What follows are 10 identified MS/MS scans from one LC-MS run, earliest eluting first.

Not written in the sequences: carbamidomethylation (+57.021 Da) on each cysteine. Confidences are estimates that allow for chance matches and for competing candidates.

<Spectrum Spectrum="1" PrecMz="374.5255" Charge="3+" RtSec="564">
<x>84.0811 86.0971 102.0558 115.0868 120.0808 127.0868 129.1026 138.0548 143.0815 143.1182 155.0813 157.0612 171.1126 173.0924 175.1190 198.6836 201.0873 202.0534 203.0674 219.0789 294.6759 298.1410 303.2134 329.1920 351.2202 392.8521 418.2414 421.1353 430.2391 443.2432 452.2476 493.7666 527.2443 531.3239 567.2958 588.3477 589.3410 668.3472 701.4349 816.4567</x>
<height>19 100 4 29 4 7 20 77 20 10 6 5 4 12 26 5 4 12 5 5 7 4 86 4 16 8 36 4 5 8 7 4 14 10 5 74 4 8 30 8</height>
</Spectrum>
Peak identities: y1 (175.1190), y2 (303.2134), y3 (418.2414), y4 (531.3239), y5 (588.3477), y5^2 (294.6759), y6 (701.4349), y6^2 (351.2202), y7 (816.4567), y8^2 (452.2476), b2 (219.0789), b4 (421.1353), y8-H2O^2 (443.2432), b2-CH4SO (155.0813), b6-CH4SO (527.2443), internal LG-CO (143.1182), internal LG (171.1126), internal SD (203.0674), K-NH3 immonium (84.0811), L/I immonium (86.0971)
Candidate sequences:
1) AM(ox)SDLGIDKR, probability 99%
Monoisotopic mass: 1120.5547 Da
Order not fixed by the main ion series: A1-M2

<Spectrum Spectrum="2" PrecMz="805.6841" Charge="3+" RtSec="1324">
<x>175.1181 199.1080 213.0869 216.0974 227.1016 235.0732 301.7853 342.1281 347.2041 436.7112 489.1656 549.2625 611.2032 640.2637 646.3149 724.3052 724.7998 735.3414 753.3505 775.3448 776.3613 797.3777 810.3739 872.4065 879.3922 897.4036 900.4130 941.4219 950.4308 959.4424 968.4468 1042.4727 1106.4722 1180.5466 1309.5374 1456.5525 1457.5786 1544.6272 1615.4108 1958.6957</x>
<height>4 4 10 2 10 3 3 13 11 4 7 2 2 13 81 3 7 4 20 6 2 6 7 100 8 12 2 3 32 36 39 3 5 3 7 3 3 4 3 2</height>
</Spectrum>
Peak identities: y1 (175.1181), y3 (347.2041), y5 (549.2625), y6 (646.3149), y7 (775.3448), y8 (872.4065), y8^2 (436.7112), y9 (959.4424), y10 (1106.4722), y13^2 (724.3052), b2 (216.0974), b6 (640.2637), b7 (753.3505), b8 (810.3739), b9 (897.4036), b10 (968.4468), y9-H2O (941.4219), y10-CH4SO (1042.4727), b7-H2O (735.3414), b9-H2O (879.3922), b10-H2O (950.4308), internal PE-CO (199.1080), internal PD (213.0869), internal PE (227.1016), internal M(ox)S (235.0732), internal PDE (342.1281), internal PDEM(ox) (489.1656)
Candidate sequences:
1) SQSEHALGSAPDEM(ox)SPEPSDATR, probability 99%
Monoisotopic mass: 2414.0292 Da
Order not fixed by the main ion series: S1-Q2, S3-A6, P11-E13, S19-D20, A21-T22

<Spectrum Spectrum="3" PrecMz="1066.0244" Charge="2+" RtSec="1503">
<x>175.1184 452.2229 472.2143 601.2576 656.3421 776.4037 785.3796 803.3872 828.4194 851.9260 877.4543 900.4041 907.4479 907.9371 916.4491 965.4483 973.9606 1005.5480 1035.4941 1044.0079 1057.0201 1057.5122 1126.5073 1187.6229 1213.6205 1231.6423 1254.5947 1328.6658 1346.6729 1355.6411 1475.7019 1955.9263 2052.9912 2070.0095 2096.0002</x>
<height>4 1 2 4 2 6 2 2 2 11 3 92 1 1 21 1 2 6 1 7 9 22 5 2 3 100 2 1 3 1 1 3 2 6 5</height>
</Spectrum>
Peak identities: y1 (175.1184), y3 (452.2229), y6 (776.4037), y7 (877.4543), y8 (1005.5480), y10 (1231.6423), y11 (1346.6729), y12 (1475.7019), y14^2 (851.9260), y15^2 (916.4491), y16^2 (973.9606), b6 (656.3421), b7 (785.3796), b8 (900.4041), b10 (1126.5073), b11 (1254.5947), b12 (1355.6411), y10-H2O (1213.6205), y11-H2O (1328.6658), y15-H2O^2 (907.4479), y15-NH3^2 (907.9371), y16-NH3^2 (965.4483), precursor-H2O^2 (1057.0201), precursor-NH3^2 (1057.5122), internal DEAR (472.2143)
Candidate sequences:
1) ALDEAREDPEKTPNIYNR, probability 99%
Monoisotopic mass: 2130.0342 Da
Order not fixed by the main ion series: A1-L2, A5-R6, P9-E10, P13-I15, Y16-N17

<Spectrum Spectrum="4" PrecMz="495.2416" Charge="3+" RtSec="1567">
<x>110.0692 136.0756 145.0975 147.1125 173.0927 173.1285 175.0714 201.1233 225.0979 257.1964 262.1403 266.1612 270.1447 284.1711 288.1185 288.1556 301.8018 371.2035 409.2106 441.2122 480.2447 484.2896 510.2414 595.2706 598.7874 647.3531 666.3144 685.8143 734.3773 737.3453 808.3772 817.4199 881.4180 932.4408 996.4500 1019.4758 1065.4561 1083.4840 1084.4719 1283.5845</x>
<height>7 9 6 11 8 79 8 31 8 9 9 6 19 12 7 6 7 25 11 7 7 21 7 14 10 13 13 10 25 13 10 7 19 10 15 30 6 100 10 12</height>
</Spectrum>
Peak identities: y1 (147.1125), y2 (284.1711), y3 (371.2035), y4 (484.2896), y5 (647.3531), y6 (734.3773), y7 (881.4180), y7^2 (441.2122), y8 (996.4500), y9 (1083.4840), y10^2 (598.7874), y11 (1283.5845), y12^2 (685.8143), b2 (201.1233), b3 (288.1556), y2-H2O (266.1612), y7-CH4SO (817.4199), y7-CH4SO^2 (409.2106), y8-CH4SO (932.4408), y9-CH4SO (1019.4758), y9-H2O (1065.4561), b3-H2O (270.1447), a2 (173.1285), internal SS (175.0714), internal SH (225.0979), H immonium (110.0692), Y immonium (136.0756)
Candidate sequences:
1) ISSISDM(ox)SYLSHK, probability 99%
Monoisotopic mass: 1482.7024 Da
Order not fixed by the main ion series: none

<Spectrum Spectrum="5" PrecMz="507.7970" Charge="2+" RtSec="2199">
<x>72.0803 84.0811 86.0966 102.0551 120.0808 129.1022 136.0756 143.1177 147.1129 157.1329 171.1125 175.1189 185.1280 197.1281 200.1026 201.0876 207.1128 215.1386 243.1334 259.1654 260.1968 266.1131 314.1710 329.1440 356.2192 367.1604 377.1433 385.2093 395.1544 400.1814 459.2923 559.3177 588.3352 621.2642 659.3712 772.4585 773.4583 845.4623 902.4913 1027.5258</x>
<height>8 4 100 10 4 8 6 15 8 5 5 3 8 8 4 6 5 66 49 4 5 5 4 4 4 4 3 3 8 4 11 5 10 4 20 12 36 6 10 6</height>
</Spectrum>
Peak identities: y1 (147.1129), y2 (260.1968), y4 (459.2923), y5 (588.3352), y6 (659.3712), y7 (772.4585), b2 (243.1334), b3 (356.2192), y1-H2O (129.1022), a2 (215.1386), internal LA-CO (157.1329), internal LA (185.1280), internal AQ (200.1026), internal AE (201.0876), internal ELA (314.1710), internal EAQ (329.1440), internal LAEA (385.2093), internal AEAQ (400.1814), K-NH3 immonium (84.0811), L/I immonium (86.0966), E immonium (102.0551)
Candidate sequences:
1) LELAEAQIK, probability 99%
Monoisotopic mass: 1013.5757 Da
Order not fixed by the main ion series: L1-E2, A6-Q7

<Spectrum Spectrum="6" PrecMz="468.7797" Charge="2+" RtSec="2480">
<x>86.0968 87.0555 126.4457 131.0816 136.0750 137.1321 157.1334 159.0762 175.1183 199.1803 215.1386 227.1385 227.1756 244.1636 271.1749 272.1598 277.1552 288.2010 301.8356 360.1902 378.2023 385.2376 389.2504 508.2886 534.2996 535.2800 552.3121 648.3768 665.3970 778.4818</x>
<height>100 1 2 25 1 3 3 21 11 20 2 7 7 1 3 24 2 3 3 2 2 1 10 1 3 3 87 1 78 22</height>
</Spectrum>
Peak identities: y1 (175.1183), y4 (552.3121), y5 (665.3970), b3 (272.1598), y4-H2O (534.2996), y4-NH3 (535.2800), a3 (244.1636), internal SA-CO (131.0816), internal SA (159.0762), internal IL-CO (199.1803), internal IL (227.1756), internal LY (277.1552), internal LYT-H2O (360.1902), internal LYT (378.2023), L/I immonium (86.0968), Y immonium (136.0750)
Candidate sequences:
1) ISAILYTR, probability 85%
Monoisotopic mass: 935.5440 Da
Order not fixed by the main ion series: I1-A3, L5-T7

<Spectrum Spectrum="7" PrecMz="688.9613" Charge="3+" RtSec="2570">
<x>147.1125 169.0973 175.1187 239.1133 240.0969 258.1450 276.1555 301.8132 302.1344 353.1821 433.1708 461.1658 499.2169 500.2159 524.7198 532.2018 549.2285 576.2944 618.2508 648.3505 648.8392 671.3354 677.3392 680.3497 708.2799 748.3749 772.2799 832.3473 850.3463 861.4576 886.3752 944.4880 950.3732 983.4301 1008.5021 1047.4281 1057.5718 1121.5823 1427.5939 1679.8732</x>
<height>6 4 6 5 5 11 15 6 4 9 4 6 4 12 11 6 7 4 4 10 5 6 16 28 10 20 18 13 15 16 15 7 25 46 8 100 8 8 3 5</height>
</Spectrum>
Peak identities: y1 (147.1125), y2 (276.1555), y8 (950.3732), y9 (1047.4281), b5 (549.2285), y2-H2O (258.1450), y8-CH4SO (886.3752), y9-CH4SO (983.4301), b4-NH3 (461.1658), b5-NH3 (532.2018), b6-H2O (618.2508), b8-H2O (832.3473), internal PA (169.0973), internal SVD (302.1344)
Candidate sequences:
1) QSDFASVDPAPPM(ox)AEDDEK, probability 90%
Monoisotopic mass: 2063.8630 Da
Order not fixed by the main ion series: Q1-A5, S6-A10, P12-D17
Further peaks fit a co-eluting peptide: QQLM(ox)LATQLCR, 2+, precursor 689.35. Ions: y1 (175.1187), y4 (576.2944), y5 (677.3392), y6 (748.3749), y7 (861.4576), y9 (1121.5823)

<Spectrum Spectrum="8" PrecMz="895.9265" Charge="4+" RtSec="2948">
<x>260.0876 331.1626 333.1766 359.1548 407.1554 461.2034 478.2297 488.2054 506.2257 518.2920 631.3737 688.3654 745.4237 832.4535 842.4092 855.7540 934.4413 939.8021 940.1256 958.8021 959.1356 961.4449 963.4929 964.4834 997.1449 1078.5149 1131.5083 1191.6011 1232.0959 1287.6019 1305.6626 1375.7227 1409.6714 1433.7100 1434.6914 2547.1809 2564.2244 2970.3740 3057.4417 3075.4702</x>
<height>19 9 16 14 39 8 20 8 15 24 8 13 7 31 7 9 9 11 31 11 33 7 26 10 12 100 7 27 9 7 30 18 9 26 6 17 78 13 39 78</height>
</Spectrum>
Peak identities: y3 (333.1766), y5 (518.2920), y6 (631.3737), y7 (745.4237), y8 (832.4535), y9 (963.4929), y10 (1078.5149), y11 (1191.6011), y12 (1305.6626), y14 (1433.7100), y24^2 (1232.0959), y25 (2564.2244), y28^3 (939.8021), y29^3 (958.8021), y31 (3075.4702), b4 (407.1554), b5 (506.2257), y25-NH3 (2547.1809), y31-H2O (3057.4417), a5 (478.2297), internal SGD (260.0876), internal SGDV (359.1548), y29^3+i (959.1356)
Candidate sequences:
1) FSGDVSNGPGVTSGLREPTSSDGANIDMSNIGKGEK, probability 90%
Monoisotopic mass: 3579.6747 Da
Order not fixed by the main ion series: F1-D4, S6-N7, P9-V11, S13-D22, G23-A24, G32-K33, G34-K36

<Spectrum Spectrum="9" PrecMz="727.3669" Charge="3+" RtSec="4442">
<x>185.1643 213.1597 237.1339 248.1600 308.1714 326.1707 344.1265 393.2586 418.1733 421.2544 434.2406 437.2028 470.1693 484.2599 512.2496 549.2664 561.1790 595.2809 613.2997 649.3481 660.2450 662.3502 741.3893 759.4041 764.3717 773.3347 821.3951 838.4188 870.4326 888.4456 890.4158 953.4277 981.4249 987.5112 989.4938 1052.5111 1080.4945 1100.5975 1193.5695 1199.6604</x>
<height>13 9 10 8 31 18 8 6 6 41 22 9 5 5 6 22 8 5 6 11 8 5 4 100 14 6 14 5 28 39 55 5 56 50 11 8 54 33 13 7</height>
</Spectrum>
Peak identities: y2 (248.1600), y3 (434.2406), y4 (549.2664), y5 (662.3502), y6 (759.4041), y7 (888.4456), y8 (987.5112), y9 (1100.5975), y10 (1199.6604), b2 (237.1339), b3 (308.1714), b4 (421.2544), b6 (649.3481), b7 (764.3717), b8 (821.3951), b9 (981.4249), b10 (1080.4945), b11 (1193.5695), y6-H2O (741.3893), y7-H2O (870.4326), a4 (393.2586), a9 (953.4277), internal VL-CO (185.1643), internal VL (213.1597), internal VEP (326.1707), internal PMD (344.1265), internal PIDW (512.2496), internal PMDGC (561.1790), internal PIDWT (613.2997), internal PMDGCV (660.2450)
Candidate sequences:
1) VHAIPMDGCVLVEPIDWTK, probability 99%
Monoisotopic mass: 2179.0806 Da
Order not fixed by the main ion series: V1-H2, P5-M6, T18-K19

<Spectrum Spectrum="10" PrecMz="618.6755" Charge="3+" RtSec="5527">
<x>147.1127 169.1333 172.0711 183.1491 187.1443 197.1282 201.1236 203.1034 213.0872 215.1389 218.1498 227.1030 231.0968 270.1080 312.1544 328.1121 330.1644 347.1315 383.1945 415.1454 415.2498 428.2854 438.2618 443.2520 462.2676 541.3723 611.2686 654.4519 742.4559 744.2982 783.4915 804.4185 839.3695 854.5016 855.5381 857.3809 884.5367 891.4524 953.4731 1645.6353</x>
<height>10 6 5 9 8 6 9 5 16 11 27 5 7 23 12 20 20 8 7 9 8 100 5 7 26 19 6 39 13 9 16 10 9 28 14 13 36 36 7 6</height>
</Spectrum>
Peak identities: y1 (147.1127), y2 (218.1498), y4 (428.2854), y5 (541.3723), y6 (654.4519), y7 (783.4915), y8 (884.5367), b2 (215.1389), b3 (330.1644), b4 (443.2520), b8 (857.3809), y2-NH3 (201.1236), b2-H2O (197.1282), b3-H2O (312.1544), b8-H2O (839.3695), a2 (187.1443), internal TE-CO (203.1034), internal PD (213.0872), internal TE (231.0968), internal PDD (328.1121), internal PDDS (415.1454)
Candidate sequences:
1) LTDIPDDSLTELLPIAK, probability 99%
Monoisotopic mass: 1853.0034 Da
Order not fixed by the main ion series: L1-T2, P5-S8, P14-I15

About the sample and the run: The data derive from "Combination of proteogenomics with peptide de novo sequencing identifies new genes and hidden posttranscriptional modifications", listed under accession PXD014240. Sample origin: Sordaria macrospora. Sample conditions: strain: R19027 (wild type); genotype: wild type; genome: PRJNA391581; material: mycelium; time: 7 days; medium: BMM liquid medium; method: trypsin digestion, pH 8. The enzyme used for digestion was trypsin.